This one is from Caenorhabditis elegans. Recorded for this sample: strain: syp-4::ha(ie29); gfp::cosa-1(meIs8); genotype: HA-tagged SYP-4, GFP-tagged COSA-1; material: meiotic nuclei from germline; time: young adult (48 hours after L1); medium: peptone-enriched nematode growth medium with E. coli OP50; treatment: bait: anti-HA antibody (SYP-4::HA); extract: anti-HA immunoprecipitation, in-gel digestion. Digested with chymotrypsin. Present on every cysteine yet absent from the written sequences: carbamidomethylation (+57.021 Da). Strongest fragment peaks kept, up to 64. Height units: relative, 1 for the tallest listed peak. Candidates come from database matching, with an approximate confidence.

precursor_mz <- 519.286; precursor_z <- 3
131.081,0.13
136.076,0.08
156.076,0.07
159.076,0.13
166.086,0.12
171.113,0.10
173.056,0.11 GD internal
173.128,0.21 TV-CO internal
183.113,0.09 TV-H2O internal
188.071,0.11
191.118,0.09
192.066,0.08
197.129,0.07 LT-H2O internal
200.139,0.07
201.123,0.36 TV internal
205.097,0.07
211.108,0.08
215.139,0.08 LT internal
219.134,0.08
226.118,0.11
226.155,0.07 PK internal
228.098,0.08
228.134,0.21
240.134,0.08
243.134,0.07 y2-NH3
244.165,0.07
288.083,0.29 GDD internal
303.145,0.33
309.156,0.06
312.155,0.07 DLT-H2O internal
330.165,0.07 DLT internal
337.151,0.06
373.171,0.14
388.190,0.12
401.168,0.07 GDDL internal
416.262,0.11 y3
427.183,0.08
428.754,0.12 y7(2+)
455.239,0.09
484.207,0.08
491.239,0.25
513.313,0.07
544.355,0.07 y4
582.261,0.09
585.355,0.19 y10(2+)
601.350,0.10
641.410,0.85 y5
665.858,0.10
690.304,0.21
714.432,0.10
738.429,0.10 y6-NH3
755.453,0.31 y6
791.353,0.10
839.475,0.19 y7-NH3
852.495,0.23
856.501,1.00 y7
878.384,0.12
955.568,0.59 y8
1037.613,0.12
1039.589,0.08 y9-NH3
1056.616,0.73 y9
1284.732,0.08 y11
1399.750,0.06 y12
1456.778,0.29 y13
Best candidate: VGDDLTVTNPKRIQ
Est. probability: 99%
Mods: none; Elemental formula: C66H114N20O23; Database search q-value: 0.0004; Protein: Enolase (enol-1, Q27527); Organism: Caenorhabditis elegans; Precursor neutral mass: 1554.836 Da; Order not fixed by the main ion series: R12-Q14